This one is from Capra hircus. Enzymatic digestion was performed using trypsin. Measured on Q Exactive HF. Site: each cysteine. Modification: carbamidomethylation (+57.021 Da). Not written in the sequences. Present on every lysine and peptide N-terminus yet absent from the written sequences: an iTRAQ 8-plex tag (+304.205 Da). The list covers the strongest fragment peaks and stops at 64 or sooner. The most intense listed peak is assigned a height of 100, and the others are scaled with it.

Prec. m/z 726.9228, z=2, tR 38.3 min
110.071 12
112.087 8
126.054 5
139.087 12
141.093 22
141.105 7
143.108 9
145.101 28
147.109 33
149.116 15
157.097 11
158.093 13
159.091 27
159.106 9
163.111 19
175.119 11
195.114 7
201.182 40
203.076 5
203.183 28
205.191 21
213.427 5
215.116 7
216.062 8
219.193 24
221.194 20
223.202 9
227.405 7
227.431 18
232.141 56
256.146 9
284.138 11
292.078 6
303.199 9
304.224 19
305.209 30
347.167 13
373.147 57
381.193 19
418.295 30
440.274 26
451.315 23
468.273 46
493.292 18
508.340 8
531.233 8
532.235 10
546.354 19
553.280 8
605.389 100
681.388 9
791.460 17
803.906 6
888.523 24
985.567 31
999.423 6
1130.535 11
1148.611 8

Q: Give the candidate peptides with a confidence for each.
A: YPPWPGK (very high, 99%)

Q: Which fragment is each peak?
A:
  159.091 W immonium
  305.209 intact tag
  381.193 int(PPW)
  440.274 a1
  451.315 y1
  468.273 b1
  493.292 y6++
  508.340 y2
  605.389 y3
  791.460 y4
  888.523 y5
  985.567 y6

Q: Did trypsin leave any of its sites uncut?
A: Missed cleavages: none.

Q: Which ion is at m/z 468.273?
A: You are looking at b1 at m/z 468.273, which corresponds to the first residue (Y), charge 1+.

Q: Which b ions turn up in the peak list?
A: b1.

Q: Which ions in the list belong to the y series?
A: y1, y2, y3, y4, y5 and y6.